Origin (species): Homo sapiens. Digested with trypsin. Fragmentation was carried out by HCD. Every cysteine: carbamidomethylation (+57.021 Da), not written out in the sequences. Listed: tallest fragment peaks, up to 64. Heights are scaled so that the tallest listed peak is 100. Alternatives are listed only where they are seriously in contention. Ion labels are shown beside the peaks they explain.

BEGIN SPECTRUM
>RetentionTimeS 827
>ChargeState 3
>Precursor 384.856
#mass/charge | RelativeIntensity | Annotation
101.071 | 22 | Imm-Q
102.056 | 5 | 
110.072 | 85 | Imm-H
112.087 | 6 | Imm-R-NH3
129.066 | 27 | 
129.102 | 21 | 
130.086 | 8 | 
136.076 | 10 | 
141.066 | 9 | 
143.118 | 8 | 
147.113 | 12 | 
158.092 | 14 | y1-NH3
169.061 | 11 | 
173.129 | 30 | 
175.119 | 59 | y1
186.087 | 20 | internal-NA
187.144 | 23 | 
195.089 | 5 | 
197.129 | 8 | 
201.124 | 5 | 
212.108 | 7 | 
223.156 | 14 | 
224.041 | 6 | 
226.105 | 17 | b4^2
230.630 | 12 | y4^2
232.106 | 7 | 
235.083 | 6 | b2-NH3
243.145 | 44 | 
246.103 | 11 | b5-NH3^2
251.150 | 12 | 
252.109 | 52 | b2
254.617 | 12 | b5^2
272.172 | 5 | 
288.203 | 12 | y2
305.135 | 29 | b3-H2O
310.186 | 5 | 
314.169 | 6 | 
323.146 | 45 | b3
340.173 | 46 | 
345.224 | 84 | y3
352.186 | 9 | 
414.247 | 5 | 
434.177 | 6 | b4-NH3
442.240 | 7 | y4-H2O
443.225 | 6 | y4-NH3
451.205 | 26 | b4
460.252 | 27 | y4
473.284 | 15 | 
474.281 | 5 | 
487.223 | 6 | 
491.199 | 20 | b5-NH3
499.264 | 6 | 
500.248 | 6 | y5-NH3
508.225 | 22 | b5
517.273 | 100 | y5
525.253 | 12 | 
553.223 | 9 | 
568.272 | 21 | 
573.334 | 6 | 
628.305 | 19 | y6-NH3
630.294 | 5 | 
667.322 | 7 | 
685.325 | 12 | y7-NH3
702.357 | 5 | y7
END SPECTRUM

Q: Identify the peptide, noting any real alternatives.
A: HNAQGQGN[+0.9840]GLR (near certain)

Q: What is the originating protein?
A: Protein phosphatase 1A (PPM1A, P35813), residues 13 to 23.

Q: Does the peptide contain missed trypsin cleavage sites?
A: No missed cleavages.

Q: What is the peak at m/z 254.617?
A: Assignment for m/z 254.617: b5^2, i.e. the first 5 residues (HNAQG), charge 2+.

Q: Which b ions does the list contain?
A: b2, b3, b4 and b5.